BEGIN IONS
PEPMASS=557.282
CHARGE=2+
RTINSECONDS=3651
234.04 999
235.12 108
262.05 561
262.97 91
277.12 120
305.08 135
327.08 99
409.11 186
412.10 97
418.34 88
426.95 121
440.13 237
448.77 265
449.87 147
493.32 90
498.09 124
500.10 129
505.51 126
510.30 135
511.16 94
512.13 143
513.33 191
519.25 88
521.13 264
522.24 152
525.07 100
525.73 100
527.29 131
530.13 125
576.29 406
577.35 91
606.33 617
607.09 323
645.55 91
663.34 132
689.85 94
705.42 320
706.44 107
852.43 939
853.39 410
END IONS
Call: [Carbamidomethyl]-GFFEGTIASK
Conf.: about even
Neutral mass: 1112.549 Da
Fragment annotation:
234.04	a2 or y2
262.05	b2
305.08	y3
409.11	b3
418.34	y4
426.95	y8++
519.25	y5
576.29	y6
577.35	y6 isotope
705.42	y7
706.44	y7 isotope
852.43	y8
853.39	y8 isotope

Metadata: Source species: Homo sapiens. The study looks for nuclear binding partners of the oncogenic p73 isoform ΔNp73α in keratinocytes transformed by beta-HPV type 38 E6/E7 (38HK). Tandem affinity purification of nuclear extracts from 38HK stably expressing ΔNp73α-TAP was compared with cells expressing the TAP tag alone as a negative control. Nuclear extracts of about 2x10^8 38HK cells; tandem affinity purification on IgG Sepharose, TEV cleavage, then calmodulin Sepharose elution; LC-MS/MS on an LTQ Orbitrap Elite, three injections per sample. Recorded for this sample: strain: 38HK (HPV38 E6/E7-transformed keratinocytes); material: nuclear protein extract; extract: tandem affinity purification (IgG then calmodulin). Proteins were cut into peptides with trypsin. The mass spectrometer used was LTQ Orbitrap Elite, with CID as the fragmentation method. Fragment tolerance: 0.5 m/z.